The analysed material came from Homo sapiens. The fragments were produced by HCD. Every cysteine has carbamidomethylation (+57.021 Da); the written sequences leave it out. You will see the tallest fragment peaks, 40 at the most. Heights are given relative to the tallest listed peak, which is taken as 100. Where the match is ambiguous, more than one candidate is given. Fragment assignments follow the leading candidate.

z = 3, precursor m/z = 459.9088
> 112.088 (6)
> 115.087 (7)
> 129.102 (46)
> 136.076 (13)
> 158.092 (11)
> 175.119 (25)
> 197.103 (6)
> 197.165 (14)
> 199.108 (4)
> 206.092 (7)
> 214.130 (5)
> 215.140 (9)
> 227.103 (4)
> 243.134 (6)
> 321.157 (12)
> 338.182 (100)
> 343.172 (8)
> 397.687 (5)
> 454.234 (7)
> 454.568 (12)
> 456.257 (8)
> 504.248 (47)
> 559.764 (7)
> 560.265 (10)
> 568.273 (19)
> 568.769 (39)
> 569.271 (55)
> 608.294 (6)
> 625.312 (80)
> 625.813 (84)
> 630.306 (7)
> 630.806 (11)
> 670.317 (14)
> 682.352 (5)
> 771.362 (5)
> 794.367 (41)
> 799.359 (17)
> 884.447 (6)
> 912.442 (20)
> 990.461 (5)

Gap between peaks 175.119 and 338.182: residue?
Between the peaks lies a gap of 163.063, matching tyrosine (Y), for which the residue mass is 163.063.

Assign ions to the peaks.
y1 = 175.119, y2 = 338.182, y4 = 568.273, y6 = 794.367, y6^2 = 397.687, y8^2 = 504.248, y9^2 = 568.769, y10^2 = 625.312, y1-NH3 = 158.092, y2-NH3 = 321.157, y8-NH3 = 990.461, y9-H2O^2 = 559.764, precursor-NH3^3 = 454.234, int. PE-CO = 199.108, int. GR = 214.130, int. LE-CO = 215.140, int. PE = 227.103, int. LE = 243.134, int. EGR = 343.172, int. LEGR = 456.257, imm. R-NH3 = 112.088, imm. Y = 136.076, y9^2 13C = 569.271, y10^2 13C = 625.813

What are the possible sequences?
{"KLEGRPETEYR": "99%"}

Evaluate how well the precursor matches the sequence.
Calculated m/z 459.9089 implies an error of -0.2 ppm.

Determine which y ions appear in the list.
y1, y2, y4, y6, y8, y9 and y10.

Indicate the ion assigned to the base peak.
m/z 338.182 is y2: the last 2 residues (YR), charge 1+.

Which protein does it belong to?
HEPACAM family member 2 (HEPACAM2, A8MVW5), residues 384 to 394.